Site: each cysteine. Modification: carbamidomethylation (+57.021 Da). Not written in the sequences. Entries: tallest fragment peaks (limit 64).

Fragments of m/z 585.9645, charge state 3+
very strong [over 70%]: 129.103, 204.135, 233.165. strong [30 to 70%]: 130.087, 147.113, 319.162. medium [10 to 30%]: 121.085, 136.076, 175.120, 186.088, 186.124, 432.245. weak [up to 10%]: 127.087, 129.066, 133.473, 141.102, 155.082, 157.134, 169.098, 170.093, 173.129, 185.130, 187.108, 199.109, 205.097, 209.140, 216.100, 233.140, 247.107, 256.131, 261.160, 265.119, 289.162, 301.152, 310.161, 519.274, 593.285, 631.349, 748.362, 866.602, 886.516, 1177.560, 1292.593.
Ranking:
1) IFGGQGHRPSEASIDGK, probability 0.90
Formula: C75H118N24O25; Theoretical neutral mass: 1754.8700 Da; Mass error: +1.0 ppm; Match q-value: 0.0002; Precursor neutral mass: 1754.872 Da; Order not fixed by the main ion series: I1-F2, G3-A12
Peak assignments: y1-H2O at 129.10 | y1-NH3 at 130.09 | y1 at 147.11 | int. GQ at 186.09 | y2-H2O at 186.12 | y2-NH3 at 187.11 | y2 at 204.14 | int. FG at 205.10 | a2 at 233.17 | b2 at 261.16 | y3-H2O at 301.15 | y3 at 319.16 | y4 at 432.25 | y5 at 519.27 | y15++ at 748.36

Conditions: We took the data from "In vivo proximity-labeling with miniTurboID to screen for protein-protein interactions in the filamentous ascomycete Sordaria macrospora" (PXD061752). The specimen is from Sordaria macrospora. Sample details: material: mycelium, biotin affinity-enriched proteins; medium: Biomalt maize medium. Digestion protease: trypsin. Spectra from Q Exactive HF. Fragment m/z values are singly charged equivalents where a charge could be assigned, and as recorded otherwise.